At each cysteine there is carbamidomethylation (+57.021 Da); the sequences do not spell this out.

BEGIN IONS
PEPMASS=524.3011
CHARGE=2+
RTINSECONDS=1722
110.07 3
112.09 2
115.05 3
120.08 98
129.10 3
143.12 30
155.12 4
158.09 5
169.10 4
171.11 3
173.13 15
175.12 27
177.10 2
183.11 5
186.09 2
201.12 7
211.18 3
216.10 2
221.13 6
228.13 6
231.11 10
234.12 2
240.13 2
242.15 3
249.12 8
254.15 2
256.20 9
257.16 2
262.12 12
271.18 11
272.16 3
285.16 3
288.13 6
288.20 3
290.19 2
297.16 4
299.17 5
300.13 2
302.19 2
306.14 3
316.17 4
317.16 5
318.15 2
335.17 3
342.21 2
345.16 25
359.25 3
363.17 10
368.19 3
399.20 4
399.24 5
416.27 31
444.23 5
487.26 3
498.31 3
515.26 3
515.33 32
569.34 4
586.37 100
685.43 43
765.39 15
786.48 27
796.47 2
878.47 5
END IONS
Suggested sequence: GGFTVAVGALR - 99%
Modifications: none
Elemental formula: C47H78N14O13
Precursor mass error: +0.4 ppm
Bonds covered: 8 of 10
Measured neutral mass: 1046.588 Da
Stretches of unproven order: G8-A9
Peak identities: [(112.09, "immonium R-17"), (115.05, "b2"), (120.08, "immonium F"), (143.12, "int(VA-28)"), (158.09, "y1-17"), (171.11, "int(VA)"), (173.13, "int(TV-28)"), (175.12, "y1"), (183.11, "int(TV-18)"), (201.12, "int(TV)"), (221.13, "int(FT-28)"), (228.13, "int(AVG)"), (231.11, "int(FT-18)"), (234.12, "a3"), (242.15, "int(GAL)"), (249.12, "int(FT)"), (262.12, "b3"), (271.18, "y2-17"), (288.13, "int(GFT-18)"), (288.20, "y2"), (299.17, "int(AVGA)"), (306.14, "int(GFT)"), (335.17, "a4"), (342.21, "y3-17"), (345.16, "b4-18"), (363.17, "b4"), (399.24, "y4-17"), (416.27, "y4"), (444.23, "b5-18"), (498.31, "y5-17"), (515.26, "b6-18"), (515.33, "y5"), (569.34, "y6-17"), (586.37, "y6"), (685.43, "y7"), (786.48, "y8")]

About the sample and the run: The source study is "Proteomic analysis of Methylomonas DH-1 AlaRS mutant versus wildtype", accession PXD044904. The sample is from Methylomonas sp. The sample: strain: DH-1; material: cells; medium: nitrate mineral salts medium with 20% methane. Digestion was done with trypsin. Mass spectrometer Q Exactive Plus, fragmentation HCD.